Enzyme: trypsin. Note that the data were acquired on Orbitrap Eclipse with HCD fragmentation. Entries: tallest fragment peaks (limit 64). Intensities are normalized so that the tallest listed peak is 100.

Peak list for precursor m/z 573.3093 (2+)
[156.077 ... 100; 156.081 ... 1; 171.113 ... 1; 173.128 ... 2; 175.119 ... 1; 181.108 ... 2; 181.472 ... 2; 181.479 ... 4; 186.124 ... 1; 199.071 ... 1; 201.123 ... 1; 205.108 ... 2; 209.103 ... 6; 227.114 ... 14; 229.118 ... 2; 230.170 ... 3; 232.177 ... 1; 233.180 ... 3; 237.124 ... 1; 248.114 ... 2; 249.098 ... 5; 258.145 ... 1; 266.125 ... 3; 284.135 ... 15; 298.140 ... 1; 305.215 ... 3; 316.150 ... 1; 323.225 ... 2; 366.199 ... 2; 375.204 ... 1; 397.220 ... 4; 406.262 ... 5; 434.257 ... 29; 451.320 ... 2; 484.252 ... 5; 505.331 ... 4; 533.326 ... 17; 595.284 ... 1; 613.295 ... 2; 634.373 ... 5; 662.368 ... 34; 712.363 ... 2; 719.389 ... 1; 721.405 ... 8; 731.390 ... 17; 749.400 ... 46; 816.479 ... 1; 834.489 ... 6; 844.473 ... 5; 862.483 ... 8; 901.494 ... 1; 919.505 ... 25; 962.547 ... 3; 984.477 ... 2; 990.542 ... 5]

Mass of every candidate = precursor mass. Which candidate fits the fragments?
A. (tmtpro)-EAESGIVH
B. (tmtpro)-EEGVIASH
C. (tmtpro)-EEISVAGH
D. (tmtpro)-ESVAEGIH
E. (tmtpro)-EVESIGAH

Answer: E ((tmtpro)-EVESIGAH).

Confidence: 0.99
Fragment ions:
156.077: y1
171.113: int IG
173.128: int SI-CO
201.123: int SI
209.103: y2-H2O
227.114: y2
229.118: int VE
258.145: int SIG
266.125: y3-H2O
284.135: y3
298.140: int VES-H2O
305.215: cleaved tag
316.150: int VES
397.220: y4
406.262: a1
434.257: b1
484.252: y5
505.331: a2
533.326: b2
595.284: y6-H2O
613.295: y6
634.373: a3
662.368: b3
712.363: y7
721.405: a4
731.390: b4-H2O
749.400: b4
834.489: a5
844.473: b5-H2O
862.483: b5
901.494: b6-H2O
919.505: b6
962.547: a7
990.542: b7